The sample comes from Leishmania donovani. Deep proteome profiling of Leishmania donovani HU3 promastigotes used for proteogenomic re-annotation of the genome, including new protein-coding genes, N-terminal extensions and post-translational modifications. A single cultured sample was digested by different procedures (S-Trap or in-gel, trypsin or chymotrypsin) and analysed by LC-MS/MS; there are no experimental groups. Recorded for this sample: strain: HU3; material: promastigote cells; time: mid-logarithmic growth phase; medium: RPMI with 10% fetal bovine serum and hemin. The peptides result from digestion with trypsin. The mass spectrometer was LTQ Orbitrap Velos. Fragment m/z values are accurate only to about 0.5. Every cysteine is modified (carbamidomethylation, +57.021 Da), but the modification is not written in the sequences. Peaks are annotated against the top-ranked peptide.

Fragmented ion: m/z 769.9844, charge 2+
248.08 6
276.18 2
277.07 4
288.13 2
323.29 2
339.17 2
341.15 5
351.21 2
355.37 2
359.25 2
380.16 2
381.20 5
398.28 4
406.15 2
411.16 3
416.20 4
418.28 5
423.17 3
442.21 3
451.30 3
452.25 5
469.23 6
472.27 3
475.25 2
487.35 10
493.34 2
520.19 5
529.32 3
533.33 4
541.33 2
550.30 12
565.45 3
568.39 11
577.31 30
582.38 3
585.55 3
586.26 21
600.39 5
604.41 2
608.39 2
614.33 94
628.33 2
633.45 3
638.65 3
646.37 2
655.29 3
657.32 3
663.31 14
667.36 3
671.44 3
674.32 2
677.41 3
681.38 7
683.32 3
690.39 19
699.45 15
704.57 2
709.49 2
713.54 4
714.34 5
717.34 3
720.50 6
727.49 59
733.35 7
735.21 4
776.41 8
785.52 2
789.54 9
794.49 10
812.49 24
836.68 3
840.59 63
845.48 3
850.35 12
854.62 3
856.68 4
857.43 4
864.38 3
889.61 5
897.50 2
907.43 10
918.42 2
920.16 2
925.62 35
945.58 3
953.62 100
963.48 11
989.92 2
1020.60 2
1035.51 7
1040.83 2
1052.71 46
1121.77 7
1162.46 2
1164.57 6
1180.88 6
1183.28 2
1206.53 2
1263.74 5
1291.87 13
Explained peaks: 341.15 = b_4-H2O | 359.25 = b_4 | 418.28 = y_4 | 469.23 = b_5-H2O | 487.35 = b_5 | 568.39 = b_6-H2O | 586.26 = b_6 | 614.33 = y_6 | 671.44 = a_7 | 681.38 = b_7-H2O | 699.45 = b_7 | 709.49 = y_7-H2O | 727.49 = y_7 | 794.49 = b_8-H2O | 812.49 = b_8 | 840.59 = y_8 | 925.62 = b_9 | 953.62 = y_9 | 1052.71 = y_10 | 1121.77 = b_11 | 1180.88 = y_11 | 1291.87 = b_13
ID: VASTQVIIIPVGITK [very strong, 99%]
Chemical formula: C71H127N17O20; Calculated monoisotopic mass: 1537.9443 Da; Explained intensity: 61%; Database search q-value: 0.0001; Residues the ladder does not order: V1-T4, P10-V11, G12-I13, T14-K15